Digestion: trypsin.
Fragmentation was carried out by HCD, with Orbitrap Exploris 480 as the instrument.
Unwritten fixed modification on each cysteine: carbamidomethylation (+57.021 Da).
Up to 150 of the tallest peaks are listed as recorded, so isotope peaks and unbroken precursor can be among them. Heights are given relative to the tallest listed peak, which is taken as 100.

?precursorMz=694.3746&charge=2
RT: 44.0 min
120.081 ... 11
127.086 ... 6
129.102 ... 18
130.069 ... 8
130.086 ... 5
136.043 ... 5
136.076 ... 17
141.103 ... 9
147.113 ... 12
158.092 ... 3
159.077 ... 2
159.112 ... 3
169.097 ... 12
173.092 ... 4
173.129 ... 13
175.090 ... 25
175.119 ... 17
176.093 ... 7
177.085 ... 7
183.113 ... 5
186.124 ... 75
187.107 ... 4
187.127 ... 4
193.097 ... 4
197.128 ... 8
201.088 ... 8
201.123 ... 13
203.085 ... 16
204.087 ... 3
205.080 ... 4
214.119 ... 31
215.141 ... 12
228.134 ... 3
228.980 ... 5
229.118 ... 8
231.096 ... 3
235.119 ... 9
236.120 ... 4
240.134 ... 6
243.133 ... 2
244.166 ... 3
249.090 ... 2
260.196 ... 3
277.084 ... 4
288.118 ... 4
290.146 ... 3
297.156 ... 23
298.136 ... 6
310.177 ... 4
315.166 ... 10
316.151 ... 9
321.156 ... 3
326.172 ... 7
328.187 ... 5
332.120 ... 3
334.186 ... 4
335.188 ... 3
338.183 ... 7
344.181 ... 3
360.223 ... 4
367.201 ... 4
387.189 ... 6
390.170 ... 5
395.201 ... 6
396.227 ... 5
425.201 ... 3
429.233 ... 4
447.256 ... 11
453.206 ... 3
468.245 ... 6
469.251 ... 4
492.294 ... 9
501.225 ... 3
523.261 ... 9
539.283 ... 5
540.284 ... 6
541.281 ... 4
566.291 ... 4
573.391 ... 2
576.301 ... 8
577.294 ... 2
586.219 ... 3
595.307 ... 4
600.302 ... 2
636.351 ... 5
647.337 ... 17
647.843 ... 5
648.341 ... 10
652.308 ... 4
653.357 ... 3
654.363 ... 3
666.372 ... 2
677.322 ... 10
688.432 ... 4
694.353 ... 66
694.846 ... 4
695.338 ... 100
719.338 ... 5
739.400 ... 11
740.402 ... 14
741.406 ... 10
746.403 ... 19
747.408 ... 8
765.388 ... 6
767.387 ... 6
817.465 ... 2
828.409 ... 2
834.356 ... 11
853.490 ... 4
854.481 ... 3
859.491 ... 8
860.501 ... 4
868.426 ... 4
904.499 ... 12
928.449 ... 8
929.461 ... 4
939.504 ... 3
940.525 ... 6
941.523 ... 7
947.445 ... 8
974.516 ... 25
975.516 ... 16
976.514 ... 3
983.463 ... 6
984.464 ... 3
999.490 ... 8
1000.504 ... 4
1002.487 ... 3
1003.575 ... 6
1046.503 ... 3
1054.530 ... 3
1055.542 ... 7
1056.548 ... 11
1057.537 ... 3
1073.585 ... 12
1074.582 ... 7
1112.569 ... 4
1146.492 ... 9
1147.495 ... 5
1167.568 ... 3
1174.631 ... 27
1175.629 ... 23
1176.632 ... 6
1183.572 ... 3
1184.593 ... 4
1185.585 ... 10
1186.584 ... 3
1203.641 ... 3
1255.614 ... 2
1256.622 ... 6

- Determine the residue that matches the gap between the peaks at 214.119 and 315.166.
  The gap amounts to 101.047; the matching residue is threonine (T) at residue mass 101.048.

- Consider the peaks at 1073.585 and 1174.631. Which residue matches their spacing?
  The gap comes to 101.046. The residue that fits is threonine (T), residue mass 101.048.

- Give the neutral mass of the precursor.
  1386.735 Da, obtained as 2 × (m/z − 1.00728).

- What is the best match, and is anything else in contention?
  NVTVDIVAESNVK (very high)

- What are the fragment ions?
  147.113 y1 +K
360.223 y3 +NV
447.256 y4 +S
576.301 y5 +E
647.337 y6 +A
746.403 y7 +V
859.491 y8 +I
974.516 y9 +D
1073.585 y10 +V
1174.631 y11 +T
214.119 b2 +NV
315.166 b3 +T
129.102 y1-18
130.086 y1-17
1056.548 y10-17
297.156 b3-18
298.136 b3-17
396.227 b4-18
186.124 a2
288.118 int(AES)
316.151 int(TVD)
328.187 int(VDI)
387.189 int(VAES)
429.233 int(TVDI)
187.127 a2+i
648.341 y6+i
747.408 y7+i
860.501 y8+i
975.516 y9+i
976.514 y9+2i
1074.582 y10+i
1175.629 y11+i
1176.632 y11+2i

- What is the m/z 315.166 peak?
  You are looking at b3 at m/z 315.166, which corresponds to the first 3 residues (NVT), charge 1+.

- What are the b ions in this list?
  b2 and b3.

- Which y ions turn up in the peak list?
  y1, y3, y4, y5, y6, y7, y8, y9, y10 and y11.